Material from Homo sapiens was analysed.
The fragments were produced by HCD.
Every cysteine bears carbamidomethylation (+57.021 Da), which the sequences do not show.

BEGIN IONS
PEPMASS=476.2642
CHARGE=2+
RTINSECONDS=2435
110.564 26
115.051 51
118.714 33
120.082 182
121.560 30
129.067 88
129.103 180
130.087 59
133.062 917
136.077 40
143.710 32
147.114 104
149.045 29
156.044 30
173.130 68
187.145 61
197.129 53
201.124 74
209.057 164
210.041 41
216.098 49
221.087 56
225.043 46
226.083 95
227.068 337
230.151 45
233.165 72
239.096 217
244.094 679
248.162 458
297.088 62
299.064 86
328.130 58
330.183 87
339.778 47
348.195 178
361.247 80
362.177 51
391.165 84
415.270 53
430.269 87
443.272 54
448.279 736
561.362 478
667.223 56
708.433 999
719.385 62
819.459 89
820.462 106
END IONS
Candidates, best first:
  N[+0.9840]QFISLTK, 0.75
  NQ[+0.9840]FISLTK, 0.20
From protein: Testis-expressed protein 26 (TEX26, Q8N6G2)
Residues: 141-148
Neutral mass: 950.514 Da
Assigned peaks (best match): Imm-F = 120.082 | y(1)-H2O = 129.103 | y(1)-NH3 = 130.087 | y(1) = 147.114 | IS-CO internal = 173.130 | IS internal = 201.124 | a(2) = 216.098 | b(2)-H2O = 226.083 | b(2)-NH3 = 227.068 | y(2)-H2O = 230.151 | b(2) = 244.094 | y(2) = 248.162 | FIS-H2O internal = 330.183 | FIS internal = 348.195 | y(3) = 361.247 | b(3) = 391.165 | y(4)-H2O = 430.269 | y(4) = 448.279 | y(5) = 561.362 | y(6) = 708.433 | y(7)-NH3 = 819.459